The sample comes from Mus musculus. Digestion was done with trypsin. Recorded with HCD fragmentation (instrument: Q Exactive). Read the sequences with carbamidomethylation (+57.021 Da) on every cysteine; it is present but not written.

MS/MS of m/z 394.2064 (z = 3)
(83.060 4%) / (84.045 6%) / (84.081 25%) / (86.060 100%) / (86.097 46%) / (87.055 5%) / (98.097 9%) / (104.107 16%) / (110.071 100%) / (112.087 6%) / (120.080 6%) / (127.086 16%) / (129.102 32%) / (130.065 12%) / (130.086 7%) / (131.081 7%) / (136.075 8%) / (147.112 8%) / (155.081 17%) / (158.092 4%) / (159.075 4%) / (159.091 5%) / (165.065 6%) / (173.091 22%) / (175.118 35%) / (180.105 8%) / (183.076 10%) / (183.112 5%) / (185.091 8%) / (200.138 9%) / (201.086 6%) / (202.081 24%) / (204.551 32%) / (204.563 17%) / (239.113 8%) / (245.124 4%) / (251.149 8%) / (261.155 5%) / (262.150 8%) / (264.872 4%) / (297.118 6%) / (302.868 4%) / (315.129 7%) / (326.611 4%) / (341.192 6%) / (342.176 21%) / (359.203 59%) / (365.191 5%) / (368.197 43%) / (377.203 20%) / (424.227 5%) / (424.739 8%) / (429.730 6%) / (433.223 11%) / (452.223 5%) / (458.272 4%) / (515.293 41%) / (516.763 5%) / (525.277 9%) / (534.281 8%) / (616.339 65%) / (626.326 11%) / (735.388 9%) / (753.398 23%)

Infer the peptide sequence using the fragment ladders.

The precursor has m/z 394.2064 and charge 3+, which gives a neutral mass of 1179.597 Da.

Reading from the C-terminal end, the y series starts at water plus a proton (19.018):
y1 175.118: +156.100 = R
y2 262.150: +87.032 = S
y3 359.203: +97.053 = P
y4 458.272: +99.069 = V
y5 515.293: +57.021 = G
y6 616.339: +101.046 = T
y7 753.398: +137.059 = H
Difference between MH+ and the last y ion: 427.21 = a gap (residues unknown)

The b ladder begins at 1.007 (a proton) and is read from the N-terminus:
b2 201.086: +200.079 = a gap consistent with A + E
b3 315.129: +114.043 = N

Joining the ladders at b 315.129 and y 753.398: 113.08 = L/I

Result: <gap 200.079>NLHTGVPSR, incomplete where a mass is shown. Each L may be isoleucine.

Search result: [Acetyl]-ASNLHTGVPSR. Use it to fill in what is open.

[Acetyl]-AS weighs 200.080, for the gap of 200.079.
Its calculated mass is 1179.600 Da, and the precursor gives 1179.597.

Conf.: probable
Annotated peaks: a1 = 86.060; Imm-L/I = 86.097; Imm-N = 87.055; Imm-H = 110.071; Imm-R-NH3 = 112.087; internal TG-CO = 131.081; y1-NH3 = 158.092; internal TG = 159.075; a2 = 173.091; y1 = 175.118; y3^2 = 180.105; b2-H2O = 183.076; internal PS = 185.091; b2 = 201.086; internal SN = 202.081; internal HT = 239.113; y2-NH3 = 245.124; internal LH = 251.149; y2 = 262.150; b3-H2O = 297.118; b3 = 315.129; y3-H2O = 341.192; y3-NH3 = 342.176; y3 = 359.203; internal NLH = 365.191; y7-H2O^2 = 368.197; y7^2 = 377.203; y8-H2O^2 = 424.739; internal SNLH = 452.223; y4 = 458.272; y5 = 515.293; y10-H2O^2 = 525.277; y10^2 = 534.281; y6 = 616.339; y7-H2O = 735.388; y7 = 753.398